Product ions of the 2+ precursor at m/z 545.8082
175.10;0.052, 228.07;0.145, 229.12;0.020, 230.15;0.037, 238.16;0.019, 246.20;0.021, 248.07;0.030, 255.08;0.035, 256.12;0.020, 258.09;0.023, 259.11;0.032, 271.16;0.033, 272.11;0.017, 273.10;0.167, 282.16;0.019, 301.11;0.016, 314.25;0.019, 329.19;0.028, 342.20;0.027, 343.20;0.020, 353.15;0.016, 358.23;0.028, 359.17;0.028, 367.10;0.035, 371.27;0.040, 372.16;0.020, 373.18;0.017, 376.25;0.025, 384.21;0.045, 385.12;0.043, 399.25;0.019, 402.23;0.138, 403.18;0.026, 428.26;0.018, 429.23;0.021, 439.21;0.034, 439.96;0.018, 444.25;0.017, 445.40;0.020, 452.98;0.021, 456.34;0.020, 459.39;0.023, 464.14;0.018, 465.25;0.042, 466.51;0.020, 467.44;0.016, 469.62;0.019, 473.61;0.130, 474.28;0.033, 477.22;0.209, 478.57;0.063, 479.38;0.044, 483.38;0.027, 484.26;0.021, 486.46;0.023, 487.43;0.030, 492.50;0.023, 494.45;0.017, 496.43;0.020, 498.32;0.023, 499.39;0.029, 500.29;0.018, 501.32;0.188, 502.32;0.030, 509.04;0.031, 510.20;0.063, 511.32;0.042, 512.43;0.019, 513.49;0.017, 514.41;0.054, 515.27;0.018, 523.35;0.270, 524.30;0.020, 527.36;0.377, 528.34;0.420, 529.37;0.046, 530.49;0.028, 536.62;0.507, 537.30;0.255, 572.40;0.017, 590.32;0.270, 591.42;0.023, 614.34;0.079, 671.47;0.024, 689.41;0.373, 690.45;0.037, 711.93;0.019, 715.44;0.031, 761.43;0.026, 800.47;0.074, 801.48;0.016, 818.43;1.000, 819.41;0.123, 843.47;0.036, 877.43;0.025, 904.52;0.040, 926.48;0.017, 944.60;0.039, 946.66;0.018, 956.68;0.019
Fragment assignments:
| m/z | ion |
|---|---|
| 818.43 | y7 |
| 536.62 | p-H2O++ |
| 689.41 | y6 |
| 590.32 | y5 |
| 477.22 | y4 |
| 501.32 | b4 |
| 273.10 | b2 |
| 402.23 | b3 |
| 473.61 | y8++ |
| 819.41 | y7 13C |
| 614.34 | b5 |
| 800.47 | y7-H2O |
| 384.21 | b3-H2O |
| 944.60 | b8 |
| 690.45 | y6 13C |
| 843.47 | b7 |
| 255.08 | b2-H2O |
| 715.44 | b6 |
| 502.32 | b4 13C |
| 248.07 | y2 |
| 359.17 | y3-NH3 |
| 403.18 | b3 13C |
| 376.25 | y3 |
| 671.47 | y6-H2O |
| 591.42 | y5 13C |
ID: (+57.02)-SKEVLTQTK (confidence 75%); SK(+57.02)EVLTQTK (confidence 5%)

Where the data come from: The origin of the sample is Bacillus subtilis subsp. subtilis str. 168. The sample: strain: 168 trp+; material: cells; extract: trypsin digest; method: LTQ Orbitrap Elite, CID. The protein sample was treated with trypsin for digestion. Fragment ions were generated by CID. Fragment m/z values are accurate only to about 0.5.